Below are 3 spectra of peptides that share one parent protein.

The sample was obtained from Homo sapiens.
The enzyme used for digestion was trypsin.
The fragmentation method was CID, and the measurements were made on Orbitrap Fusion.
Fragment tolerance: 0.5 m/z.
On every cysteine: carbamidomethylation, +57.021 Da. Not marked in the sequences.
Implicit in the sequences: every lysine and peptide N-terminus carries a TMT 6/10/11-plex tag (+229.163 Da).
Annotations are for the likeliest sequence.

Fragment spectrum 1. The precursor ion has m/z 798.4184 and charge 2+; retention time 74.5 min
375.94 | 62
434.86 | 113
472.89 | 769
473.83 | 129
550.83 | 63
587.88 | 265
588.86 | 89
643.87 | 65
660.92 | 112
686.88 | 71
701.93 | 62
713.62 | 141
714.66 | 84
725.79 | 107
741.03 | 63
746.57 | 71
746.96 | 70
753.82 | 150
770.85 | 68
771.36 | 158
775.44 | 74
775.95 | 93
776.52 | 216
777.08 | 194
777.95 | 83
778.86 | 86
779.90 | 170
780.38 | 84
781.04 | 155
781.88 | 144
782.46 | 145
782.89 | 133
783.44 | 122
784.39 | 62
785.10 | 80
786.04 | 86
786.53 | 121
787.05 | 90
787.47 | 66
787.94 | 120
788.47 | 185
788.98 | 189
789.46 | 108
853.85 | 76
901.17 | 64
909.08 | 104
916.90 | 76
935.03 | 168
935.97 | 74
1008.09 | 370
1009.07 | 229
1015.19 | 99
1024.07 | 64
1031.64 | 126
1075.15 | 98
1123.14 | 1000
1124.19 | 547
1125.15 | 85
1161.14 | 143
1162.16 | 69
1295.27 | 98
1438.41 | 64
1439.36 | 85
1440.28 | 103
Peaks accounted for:
434.86 y3
660.92 y5
909.08 y7
1008.09 y8
1123.14 y9
1295.27 y11
472.89 b3
587.88 b4
686.88 b5
787.94 b6
935.03 b7
1161.14 b9
643.87 y5-NH3
788.98 parent-H2O++
473.83 b3 M+1
588.86 b4 M+1
935.97 b7 M+1
1009.07 y8 M+1
1124.19 y9 M+1
1162.16 b9 M+1
Call: AGDDVTFPEFLR
Confidence in the match: strong, 95%
Next best: none

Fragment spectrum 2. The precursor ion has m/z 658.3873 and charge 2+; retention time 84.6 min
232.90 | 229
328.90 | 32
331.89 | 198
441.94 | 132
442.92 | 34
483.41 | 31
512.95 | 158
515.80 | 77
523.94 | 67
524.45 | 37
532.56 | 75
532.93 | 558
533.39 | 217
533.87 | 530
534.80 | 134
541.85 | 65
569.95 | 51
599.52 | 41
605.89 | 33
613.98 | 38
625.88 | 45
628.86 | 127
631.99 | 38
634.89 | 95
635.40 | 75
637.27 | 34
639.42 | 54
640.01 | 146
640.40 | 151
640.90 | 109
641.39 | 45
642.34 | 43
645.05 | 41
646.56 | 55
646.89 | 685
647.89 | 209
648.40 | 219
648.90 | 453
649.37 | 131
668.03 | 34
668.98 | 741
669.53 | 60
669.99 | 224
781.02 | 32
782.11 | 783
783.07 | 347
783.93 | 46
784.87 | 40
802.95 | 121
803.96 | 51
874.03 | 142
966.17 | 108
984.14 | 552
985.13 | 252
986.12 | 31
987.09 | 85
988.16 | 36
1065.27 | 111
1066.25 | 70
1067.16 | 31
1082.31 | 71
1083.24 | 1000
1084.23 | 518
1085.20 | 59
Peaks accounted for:
232.90 y2
331.89 y3
533.87 y5
646.89 y6
802.95 y8
874.03 y9
987.09 y10
328.90 b1
441.94 b2
512.95 b3
569.95 b4
668.98 b5
782.11 b6
984.14 b8
1083.24 b9
515.80 y5-H2O
628.86 y6-H2O
966.17 b8-H2O
1065.27 b9-H2O
648.90 parent-H2O++
442.92 b2 M+1
534.80 y5 M+1
647.89 y6 M+1
783.07 b6 M+1
803.96 y8 M+1
985.13 b8 M+1
988.16 y10 M+1
1066.25 b9-H2O M+1
1084.23 b9 M+1
Call: VLAGVLDSVDV
Confidence in the match: strong, 95%
Next best: none

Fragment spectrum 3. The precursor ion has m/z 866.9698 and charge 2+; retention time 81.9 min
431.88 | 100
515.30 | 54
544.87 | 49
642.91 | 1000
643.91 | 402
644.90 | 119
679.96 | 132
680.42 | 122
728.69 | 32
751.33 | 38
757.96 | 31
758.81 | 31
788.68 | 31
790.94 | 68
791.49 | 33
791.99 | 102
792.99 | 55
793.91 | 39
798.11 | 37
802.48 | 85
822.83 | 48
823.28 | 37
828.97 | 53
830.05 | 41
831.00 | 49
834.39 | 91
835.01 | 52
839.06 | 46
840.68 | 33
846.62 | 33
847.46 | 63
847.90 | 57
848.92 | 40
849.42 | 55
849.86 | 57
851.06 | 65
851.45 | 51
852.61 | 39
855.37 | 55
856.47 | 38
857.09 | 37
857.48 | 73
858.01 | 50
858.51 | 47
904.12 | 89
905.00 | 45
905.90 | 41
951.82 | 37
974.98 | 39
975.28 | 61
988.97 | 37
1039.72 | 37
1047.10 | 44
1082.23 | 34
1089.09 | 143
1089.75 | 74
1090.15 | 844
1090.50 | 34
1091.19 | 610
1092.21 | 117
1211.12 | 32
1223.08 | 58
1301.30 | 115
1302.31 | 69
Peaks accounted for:
642.91 y5
757.96 y6
828.97 y7
1089.09 y9
1301.30 y11
431.88 b2
904.12 b6
975.28 b7
1090.15 b8
679.96 b10++
905.00 b6 M+1
1302.31 y11 M+1
Call: SDLVFLADLRPEE
Confidence in the match: very strong, 98%
Next best: none

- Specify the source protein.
  Carbohydrate sulfotransferase 14 (CHST14, Q8NCH0).

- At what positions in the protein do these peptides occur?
  VLAGVLDSVDV (168-178), SDLVFLADLRPEE (186-198), AGDDVTFPEFLR (254-265).

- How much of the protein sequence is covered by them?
  They account for 36 of the protein's 376 residues (10%).